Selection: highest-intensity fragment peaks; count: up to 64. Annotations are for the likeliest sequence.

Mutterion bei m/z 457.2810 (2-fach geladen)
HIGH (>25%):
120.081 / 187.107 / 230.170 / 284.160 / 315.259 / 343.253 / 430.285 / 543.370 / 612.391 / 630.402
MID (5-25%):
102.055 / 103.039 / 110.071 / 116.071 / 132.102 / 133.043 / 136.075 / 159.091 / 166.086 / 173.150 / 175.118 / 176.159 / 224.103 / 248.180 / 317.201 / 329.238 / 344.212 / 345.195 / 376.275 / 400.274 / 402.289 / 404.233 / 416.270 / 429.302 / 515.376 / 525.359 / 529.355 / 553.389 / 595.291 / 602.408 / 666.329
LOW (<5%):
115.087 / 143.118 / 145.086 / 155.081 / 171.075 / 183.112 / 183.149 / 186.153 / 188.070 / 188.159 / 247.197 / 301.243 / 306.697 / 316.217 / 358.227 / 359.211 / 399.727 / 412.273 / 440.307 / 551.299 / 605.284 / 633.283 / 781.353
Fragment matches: 187.11 -> y2 +PA; 284.16 -> y3 +P; 343.25 -> b1 +[TMT6plex]-L; 430.29 -> b2 +S; 543.37 -> b3 +L; 630.40 -> b4 +S; 412.27 -> b2-H2O; 525.36 -> b3-H2O; 612.39 -> b4-H2O; 315.26 -> a1; 402.29 -> a2; 515.38 -> a3; 602.41 -> a4; 230.17 -> whole tag
Call: [TMT6plex]-LSLSPPA, 0.95
Modified residues: a TMT 6/10/11-plex tag on the N-terminus | Formula: C39[13C]4H73N8[15N]O12 | Monoisotopic mass: 912.5483 Da | Precursor mass error: -1.0 ppm | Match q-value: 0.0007 | Specificity: one end was not made by the enzyme | Residues the ladder does not order: P6-A7

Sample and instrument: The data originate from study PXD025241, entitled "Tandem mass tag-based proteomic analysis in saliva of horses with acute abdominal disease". The sample material stems from Equus caballus. Enzyme used for proteolysis: trypsin. Data were collected on Q Exactive Plus.